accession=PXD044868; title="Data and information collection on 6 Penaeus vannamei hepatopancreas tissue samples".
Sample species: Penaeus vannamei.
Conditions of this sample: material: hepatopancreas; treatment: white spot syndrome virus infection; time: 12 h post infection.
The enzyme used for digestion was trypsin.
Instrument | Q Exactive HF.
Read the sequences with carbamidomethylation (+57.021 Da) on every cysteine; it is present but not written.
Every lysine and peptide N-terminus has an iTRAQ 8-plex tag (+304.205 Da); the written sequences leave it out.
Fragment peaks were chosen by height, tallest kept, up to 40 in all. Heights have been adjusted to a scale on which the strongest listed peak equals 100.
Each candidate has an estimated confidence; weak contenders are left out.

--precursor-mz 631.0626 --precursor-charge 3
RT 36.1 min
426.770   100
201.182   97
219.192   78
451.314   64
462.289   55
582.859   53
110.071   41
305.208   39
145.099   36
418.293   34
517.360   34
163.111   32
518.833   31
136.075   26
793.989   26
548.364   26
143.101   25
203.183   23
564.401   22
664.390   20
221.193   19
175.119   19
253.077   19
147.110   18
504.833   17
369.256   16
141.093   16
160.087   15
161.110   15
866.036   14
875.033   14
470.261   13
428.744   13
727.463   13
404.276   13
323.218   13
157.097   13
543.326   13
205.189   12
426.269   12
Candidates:
1. KDAIQYLK (secure, 99%)
Calculated mass: 1890.1707 Da
Precursor mass error: -2.5 ppm
Intensity explained: 38%
Bond coverage: 7 of 7
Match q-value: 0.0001
Protein match: Asparagine--tRNA ligase, cytoplasmic (C7M84_014166, A0A423SUA7)
Organism: Penaeus vannamei
Peptide ends: one end was not made by the enzyme
What each peak is:
451.314	y1
564.401	y2
727.463	y3
369.256	b1^2+
426.770	b2^2+
462.289	b3^2+
518.833	b4^2+
582.859	b5^2+
664.390	b6^2+
136.075	imm. Y
305.208	whole tag